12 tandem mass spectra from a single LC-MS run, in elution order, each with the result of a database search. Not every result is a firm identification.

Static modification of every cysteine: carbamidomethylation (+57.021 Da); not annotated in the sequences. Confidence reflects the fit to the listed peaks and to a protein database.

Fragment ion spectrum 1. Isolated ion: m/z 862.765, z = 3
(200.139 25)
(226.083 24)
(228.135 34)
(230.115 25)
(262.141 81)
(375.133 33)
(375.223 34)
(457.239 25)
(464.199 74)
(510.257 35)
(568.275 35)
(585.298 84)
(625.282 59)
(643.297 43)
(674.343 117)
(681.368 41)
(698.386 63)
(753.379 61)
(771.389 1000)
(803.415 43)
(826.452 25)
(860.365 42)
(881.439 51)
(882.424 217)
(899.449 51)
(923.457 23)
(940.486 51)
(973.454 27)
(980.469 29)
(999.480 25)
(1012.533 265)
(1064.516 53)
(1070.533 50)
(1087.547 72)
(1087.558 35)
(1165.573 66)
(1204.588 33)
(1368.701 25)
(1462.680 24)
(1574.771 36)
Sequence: INTQQIQNFMENIIQPPISDDK
Match probability: 99%
Taxon: Helicobacter pylori
Neutral mass: 2585.273 Da
Peak labels: 262.14 y2 +DK | 464.20 y4 +SD | 674.34 y6 +PI | 771.39 y7 +P | 899.45 y8 +Q | 1012.53 y9 +I | 1368.70 y12 +ENI | 228.14 b2 +IN | 457.24 b4 +TQ | 585.30 b5 +Q | 698.39 b6 +I | 826.45 b7 +Q | 940.49 b8 +N | 1087.56 b9 +F | 1574.77 b13 | 753.38 y7-H2O | 881.44 y8-H2O | 882.42 y8-NH3 | 568.28 b5-NH3 | 923.46 b8-NH3 | 1070.53 b9-NH3 | 200.14 a2 | 230.12 internal TQ | 375.13 internal MEN | 510.26 internal PPISD | 625.28 internal PPISDD

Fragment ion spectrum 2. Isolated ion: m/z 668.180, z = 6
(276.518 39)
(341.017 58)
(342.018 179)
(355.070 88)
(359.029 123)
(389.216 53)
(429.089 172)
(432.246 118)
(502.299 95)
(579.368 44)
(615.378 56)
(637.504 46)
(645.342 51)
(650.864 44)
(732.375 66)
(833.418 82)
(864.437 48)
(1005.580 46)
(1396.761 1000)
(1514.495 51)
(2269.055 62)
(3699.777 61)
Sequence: M[+15.9949]EQNHQNLQSQFFIEHILQILPHRYPMLLVDR
Match probability: 60%
Neutral mass: 4003.036 Da
Peak labels: 389.22 y3 +VDR | 502.30 y4 +L | 615.38 y5 +L | 1396.76 y11

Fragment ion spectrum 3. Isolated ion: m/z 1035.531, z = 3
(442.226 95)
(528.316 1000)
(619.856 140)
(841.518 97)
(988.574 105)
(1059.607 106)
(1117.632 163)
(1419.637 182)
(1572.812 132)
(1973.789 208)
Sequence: LNDVNGSFLEAQMILDNNGAFLSLPNGIK
Match probability: 90%
Taxon: Helicobacter pylori
Neutral mass: 3103.571 Da
Peak labels: 528.32 y5 | 841.52 y8 +LSL | 988.57 y9 +F | 1059.61 y10 +A | 1572.81 y15 | 442.23 b4 | 1419.64 b13

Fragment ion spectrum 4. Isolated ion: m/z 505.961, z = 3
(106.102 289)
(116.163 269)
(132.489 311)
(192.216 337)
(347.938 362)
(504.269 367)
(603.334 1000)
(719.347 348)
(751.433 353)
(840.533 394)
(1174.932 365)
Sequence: IFTPIDIIVDEIK
Match probability: 60%
Neutral mass: 1514.861 Da
Peak labels: 504.27 y4 | 603.33 y5 +V

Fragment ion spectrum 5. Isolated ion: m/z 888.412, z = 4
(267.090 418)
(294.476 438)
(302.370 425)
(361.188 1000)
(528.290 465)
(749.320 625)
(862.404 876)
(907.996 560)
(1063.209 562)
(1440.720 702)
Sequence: DNETFHLMEQLATQGAEANISM[+15.9949]QLIQMEGER
Match probability: 30%
Next best: DNETFHLM[+15.9949]EQLATQGAEANISMQLIQMEGER - 30%
Positional isomers that this scan does not fully resolve.
Neutral mass: 3549.619 Da
Peak labels for the first candidate: 361.19 y3 +GER | 749.32 y6 +QME | 862.40 y7 +I

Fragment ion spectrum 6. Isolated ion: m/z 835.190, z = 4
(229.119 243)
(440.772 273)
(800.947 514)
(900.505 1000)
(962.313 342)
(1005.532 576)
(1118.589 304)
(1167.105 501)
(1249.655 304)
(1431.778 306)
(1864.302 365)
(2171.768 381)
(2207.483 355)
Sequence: LGVEAEVHGIIGATENM[+15.9949]IGPAAYKPDDILISK
Match probability: 60%
Neutral mass: 3336.731 Da
Peak labels: 900.51 y8 | 800.95 y15^2 | 1167.11 y22^2 | 1005.53 b10 | 229.12 internal VE

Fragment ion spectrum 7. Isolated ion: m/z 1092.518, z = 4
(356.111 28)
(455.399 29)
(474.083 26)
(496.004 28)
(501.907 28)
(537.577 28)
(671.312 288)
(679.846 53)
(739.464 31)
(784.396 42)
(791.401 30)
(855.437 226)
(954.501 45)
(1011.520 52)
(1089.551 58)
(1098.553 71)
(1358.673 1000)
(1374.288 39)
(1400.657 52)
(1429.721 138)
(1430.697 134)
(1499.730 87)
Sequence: KLEEYGAMEYSVVINASASDSAAM[+15.9949]QYLAPYSGVAIGEYFR
Match probability: 80%
Next best: KLEEYGAM[+15.9949]EYSVVINASASDSAAMQYLAPYSGVAIGEYFR - 5%
Positional isomers that this scan does not fully resolve.
Taxon: Helicobacter pylori
Neutral mass: 4366.043 Da
Peak labels for the first candidate: 671.31 y5 | 784.40 y6 +I | 855.44 y7 +A | 954.50 y8 +V | 1011.52 y9 +G | 1098.55 y10 +S | 1358.67 y12 +PY | 679.85 y12^2 | 1429.72 y13 +A | 791.40 b7 | 1400.66 b12 | 1499.73 b13 +V

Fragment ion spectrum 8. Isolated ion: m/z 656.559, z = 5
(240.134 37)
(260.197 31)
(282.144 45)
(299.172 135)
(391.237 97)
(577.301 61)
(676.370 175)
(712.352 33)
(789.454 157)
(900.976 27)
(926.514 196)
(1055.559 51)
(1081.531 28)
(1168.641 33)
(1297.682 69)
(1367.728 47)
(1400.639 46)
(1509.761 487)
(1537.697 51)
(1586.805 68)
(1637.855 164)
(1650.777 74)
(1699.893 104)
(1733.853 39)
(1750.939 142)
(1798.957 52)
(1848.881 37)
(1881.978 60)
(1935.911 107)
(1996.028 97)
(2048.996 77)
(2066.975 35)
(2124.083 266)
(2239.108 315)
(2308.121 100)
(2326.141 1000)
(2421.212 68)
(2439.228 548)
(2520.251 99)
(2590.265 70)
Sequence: TFEILKHLQADAIVLFMKVHNFHWNVK
Match probability: 60%
Neutral mass: 3277.759 Da
Peak labels: 1081.53 y8 | 1586.81 y12 | 1699.89 y13 +L | 1798.96 y14 +V | 1367.73 b12
Likely interfering peptide: NALSDGANMLKPDELEHLVADMLK, 4+, precursor 656.83. Ions: 260.20 y2 | 299.17 b3 | 391.24 y3 | 577.30 y5 | 676.37 y6 | 789.45 y7 | 926.51 y8 | 1055.56 y9 | 1168.64 y10 | 1297.68 y11 | 1509.76 y13 | 1637.86 y14 | 1750.94 y15 | 1881.98 y16 | 1996.03 y17 | 2124.08 y19 | 2239.11 y20 | 2326.14 y21 | 2439.23 y22

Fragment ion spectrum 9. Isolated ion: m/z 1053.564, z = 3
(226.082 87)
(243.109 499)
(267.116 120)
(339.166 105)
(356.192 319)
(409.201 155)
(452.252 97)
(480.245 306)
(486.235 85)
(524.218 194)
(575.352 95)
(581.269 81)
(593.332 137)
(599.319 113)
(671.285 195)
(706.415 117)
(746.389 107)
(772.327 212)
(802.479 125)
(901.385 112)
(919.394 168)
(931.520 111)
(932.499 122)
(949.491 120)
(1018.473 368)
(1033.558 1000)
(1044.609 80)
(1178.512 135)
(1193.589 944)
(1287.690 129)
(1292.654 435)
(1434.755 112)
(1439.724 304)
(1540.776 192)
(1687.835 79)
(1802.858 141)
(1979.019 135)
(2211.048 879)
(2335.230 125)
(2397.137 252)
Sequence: LNANNALIIDKPSVNFFDQLENIITSVR
Match probability: 90%
Neutral mass: 3157.670 Da
Peak labels: 575.35 y5 | 802.48 y7 +NI | 931.52 y8 +E | 1044.61 y9 +L | 1287.69 y11 +DQ | 1434.76 y12 +F | 1979.02 y17 | 2335.23 y20 +IDK | 581.27 b6-NH3

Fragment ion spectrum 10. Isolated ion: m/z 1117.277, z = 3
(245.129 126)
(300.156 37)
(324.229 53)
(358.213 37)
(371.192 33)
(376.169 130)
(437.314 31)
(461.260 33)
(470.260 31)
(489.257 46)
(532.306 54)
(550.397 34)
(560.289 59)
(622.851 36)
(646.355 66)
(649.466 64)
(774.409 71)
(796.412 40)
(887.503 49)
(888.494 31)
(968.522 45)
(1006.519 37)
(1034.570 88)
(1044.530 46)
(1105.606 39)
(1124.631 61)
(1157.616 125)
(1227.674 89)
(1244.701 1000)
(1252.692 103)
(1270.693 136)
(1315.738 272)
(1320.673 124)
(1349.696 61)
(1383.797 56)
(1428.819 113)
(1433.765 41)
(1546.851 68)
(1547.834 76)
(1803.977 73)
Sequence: ILPLLVEEDTFLYPFMIAPIFLQNNASIK
Match probability: 99%
Taxon: Helicobacter pylori
Neutral mass: 3348.809 Da
Peak labels: 532.31 y5 | 646.36 y6 +N | 774.41 y7 +Q | 887.50 y8 +L | 1034.57 y9 +F | 1244.70 y11 +PI | 622.85 y11^2 | 1315.74 y12 +A | 1428.82 y13 +I | 1803.98 y16 +PFM | 324.23 b3 +ILP | 437.31 b4 +L | 550.40 b5 +L | 649.47 b6 +V | 1270.69 b11 | 1383.80 b12 +L | 1546.85 b13 +Y | 1227.67 y11-NH3 | 1105.61 b10-H2O | 1252.69 b11-H2O | 245.13 internal PF | 358.21 internal PIF | 376.17 internal PFM | 489.26 internal PFMI | 560.29 internal PFMIA

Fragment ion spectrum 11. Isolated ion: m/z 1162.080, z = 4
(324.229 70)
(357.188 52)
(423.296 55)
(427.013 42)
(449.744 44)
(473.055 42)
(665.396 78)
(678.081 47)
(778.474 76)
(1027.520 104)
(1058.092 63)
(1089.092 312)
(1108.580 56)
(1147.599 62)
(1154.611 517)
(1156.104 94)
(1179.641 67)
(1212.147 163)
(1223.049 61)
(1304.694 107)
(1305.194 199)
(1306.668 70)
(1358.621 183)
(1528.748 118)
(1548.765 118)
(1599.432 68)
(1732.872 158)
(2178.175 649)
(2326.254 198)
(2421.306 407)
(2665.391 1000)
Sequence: KINYSGFSESNFFTDMLGWLMPILVILGLWMFM[+15.9949]ANRMQK
Match probability: 30%
Next best: KINYSGFSESNFFTDMLGWLMPILVILGLWM[+15.9949]FMANRMQK - 20%; KINYSGFSESNFFTDMLGWLMPILVILGLWMFMANRM[+15.9949]QK - 10%
Positional isomers that this scan does not fully resolve.
Neutral mass: 4644.291 Da
Peak labels for the first candidate: 1358.62 y10 | 1528.75 y12 +GL | 1089.09 y18^2 | 1154.61 y19^2 +M | 2421.31 y20 +L | 324.23 internal PIL | 423.30 internal PILV

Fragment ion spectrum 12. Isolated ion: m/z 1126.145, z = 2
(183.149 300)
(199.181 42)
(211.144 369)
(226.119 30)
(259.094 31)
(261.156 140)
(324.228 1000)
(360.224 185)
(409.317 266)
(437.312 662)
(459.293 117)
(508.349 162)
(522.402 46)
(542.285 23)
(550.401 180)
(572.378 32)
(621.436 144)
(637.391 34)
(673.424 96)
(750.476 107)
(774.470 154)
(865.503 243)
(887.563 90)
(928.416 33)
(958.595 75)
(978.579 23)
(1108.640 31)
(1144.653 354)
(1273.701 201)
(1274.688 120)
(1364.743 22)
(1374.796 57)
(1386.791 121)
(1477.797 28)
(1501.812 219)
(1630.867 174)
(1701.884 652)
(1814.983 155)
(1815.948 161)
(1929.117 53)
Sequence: PLLIIAEDIEGEALTTLVVNK
Match probability: 90%
Neutral mass: 2250.275 Da
Peak labels: 261.16 y2 +NK | 360.22 y3 +V | 459.29 y4 +V | 572.38 y5 +L | 673.42 y6 +T | 774.47 y7 +T | 887.56 y8 +L | 958.60 y9 +A | 1144.65 y11 +GE | 1273.70 y12 +E | 1386.79 y13 +I | 1501.81 y14 +D | 1630.87 y15 +E | 1701.88 y16 +A | 1814.98 y17 +I | 211.14 b2 +PL | 324.23 b3 +L | 437.31 b4 +I | 550.40 b5 +I | 621.44 b6 +A | 750.48 b7 +E | 865.50 b8 +D | 978.58 b9 +I | 1364.74 b13 | 1477.80 b14 +L | 183.15 a2 | 409.32 a4 | 522.40 a5

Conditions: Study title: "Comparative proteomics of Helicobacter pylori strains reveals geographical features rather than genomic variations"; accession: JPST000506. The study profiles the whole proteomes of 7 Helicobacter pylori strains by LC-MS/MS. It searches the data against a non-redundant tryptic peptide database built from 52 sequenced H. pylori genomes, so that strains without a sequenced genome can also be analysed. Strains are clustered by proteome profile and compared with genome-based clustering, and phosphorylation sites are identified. The sample: organism: Helicobacter pylori. Enzymatic digestion was performed using trypsin.